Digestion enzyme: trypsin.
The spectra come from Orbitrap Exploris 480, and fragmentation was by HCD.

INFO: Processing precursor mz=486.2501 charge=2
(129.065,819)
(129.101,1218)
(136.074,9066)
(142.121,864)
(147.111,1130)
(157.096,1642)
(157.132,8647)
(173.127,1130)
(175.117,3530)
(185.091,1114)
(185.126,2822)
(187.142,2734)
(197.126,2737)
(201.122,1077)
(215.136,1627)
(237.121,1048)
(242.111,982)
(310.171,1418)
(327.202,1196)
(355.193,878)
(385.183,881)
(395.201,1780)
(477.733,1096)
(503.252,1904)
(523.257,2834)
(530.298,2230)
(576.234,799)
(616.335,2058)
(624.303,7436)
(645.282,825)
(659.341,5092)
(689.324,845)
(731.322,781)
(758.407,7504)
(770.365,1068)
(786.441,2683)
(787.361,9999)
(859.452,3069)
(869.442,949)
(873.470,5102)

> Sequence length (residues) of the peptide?
8 residues long.

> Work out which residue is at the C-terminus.
R, arginine.

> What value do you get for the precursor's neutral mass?
By the relation M = (m/z − 1.00728) × 2, M is 970.486 Da.

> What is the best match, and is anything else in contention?
ALYTQGYR
Confidence in the match: confident

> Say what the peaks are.
136.07 [Imm-Y]; 157.13 [a2]; 175.12 [y1]; 185.13 [b2]; 385.18 [y6-H2O^2]; 395.20 [y3]; 477.73 [precursor-NH3^2]; 523.26 [y4]; 624.30 [y5]; 787.36 [y6]

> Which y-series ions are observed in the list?
y1, y3, y4, y5 and y6.